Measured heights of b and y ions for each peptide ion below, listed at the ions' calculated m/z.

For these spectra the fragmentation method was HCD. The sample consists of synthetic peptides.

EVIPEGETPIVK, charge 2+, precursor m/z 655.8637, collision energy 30
147.11 4 y1+
229.12 61 b2+
246.18 3 y2+
342.20 6 b3+
456.32 13 y4+
485.27 100 y9++
541.81 11 y10++
557.37 6 y5+
686.41 1 y6+
743.43 20 y7+
872.47 11 y8+
969.53 92 y9+
1082.61 4 y10+

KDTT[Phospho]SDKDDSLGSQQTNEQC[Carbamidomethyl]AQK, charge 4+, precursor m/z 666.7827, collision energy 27
147.11 37 y1+
173.09 6 b3++
244.13 10 b2+
275.17 14 y2+
317.65 5 y5++
346.21 16 y3+
382.17 4 y6++
439.20 8 y7++
448.52 8 b12+++
477.53 10 b13+++
486.19 8 b8++
489.72 16 y8++
506.24 40 y4+
520.21 9 b14+++
543.70 13 b9++
553.75 7 y9++
562.90 4 b15+++
587.22 12 b10++
596.58 33 b16+++
634.30 62 y5+
643.76 21 b11++
672.27 39 b12++
677.61 15 b18+++
715.79 34 b13++
728.25 13 b6+
763.34 57 y6+
773.98 7 y20+++
779.82 50 b14++
843.85 43 b15++
877.38 100 y7+
894.37 11 b16++
978.43 60 y8+
1015.91 7 b18++
1106.49 10 y9+

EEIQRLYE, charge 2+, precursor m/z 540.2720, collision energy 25
148.06 67 y1+
259.09 51 b2+
311.12 81 y2+
385.21 7 b6++
411.23 32 y6++
466.75 7 b7++
580.31 65 y4+
656.34 15 b5+
708.37 100 y5+
769.42 47 b6+
821.45 81 y6+
932.48 26 b7+